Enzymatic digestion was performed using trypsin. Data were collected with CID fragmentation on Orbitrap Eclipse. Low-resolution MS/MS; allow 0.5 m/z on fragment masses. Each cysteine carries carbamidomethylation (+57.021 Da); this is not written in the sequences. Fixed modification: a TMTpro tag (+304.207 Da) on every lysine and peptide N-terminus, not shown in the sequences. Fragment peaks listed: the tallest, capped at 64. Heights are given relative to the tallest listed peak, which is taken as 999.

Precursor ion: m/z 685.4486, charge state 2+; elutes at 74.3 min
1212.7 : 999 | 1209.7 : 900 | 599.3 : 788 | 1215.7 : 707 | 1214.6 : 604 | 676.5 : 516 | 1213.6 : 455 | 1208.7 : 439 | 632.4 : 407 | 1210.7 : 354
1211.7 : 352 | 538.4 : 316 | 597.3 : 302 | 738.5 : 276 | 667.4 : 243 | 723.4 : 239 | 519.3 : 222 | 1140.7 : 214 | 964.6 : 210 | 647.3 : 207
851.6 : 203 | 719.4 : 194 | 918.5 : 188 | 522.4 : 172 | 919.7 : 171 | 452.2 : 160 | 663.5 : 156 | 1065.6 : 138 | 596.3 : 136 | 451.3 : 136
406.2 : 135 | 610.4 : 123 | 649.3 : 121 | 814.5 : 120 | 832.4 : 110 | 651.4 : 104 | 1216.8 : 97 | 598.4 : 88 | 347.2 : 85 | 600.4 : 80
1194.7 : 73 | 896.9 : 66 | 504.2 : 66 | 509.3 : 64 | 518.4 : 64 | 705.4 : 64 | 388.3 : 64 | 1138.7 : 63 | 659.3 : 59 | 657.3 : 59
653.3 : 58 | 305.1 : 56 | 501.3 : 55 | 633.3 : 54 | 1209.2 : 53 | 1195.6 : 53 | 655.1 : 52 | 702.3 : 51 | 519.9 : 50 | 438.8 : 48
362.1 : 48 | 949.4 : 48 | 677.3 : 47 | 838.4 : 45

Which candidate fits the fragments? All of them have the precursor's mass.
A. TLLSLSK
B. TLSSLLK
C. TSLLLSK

A fits best. Ion matches (b and y): 12 for A, 7 for B and 9 for C.

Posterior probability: 99%
Marked peaks:
  451.3 y1
  538.4 y2
  651.4 y3
  738.5 y4
  851.6 y5
  964.6 y6
  406.2 b1
  519.3 b2
  632.4 b3
  719.4 b4
  832.4 b5
  501.3 b2-18
  814.5 b5-18
  676.5 precursor-18^2
  633.3 b3 13C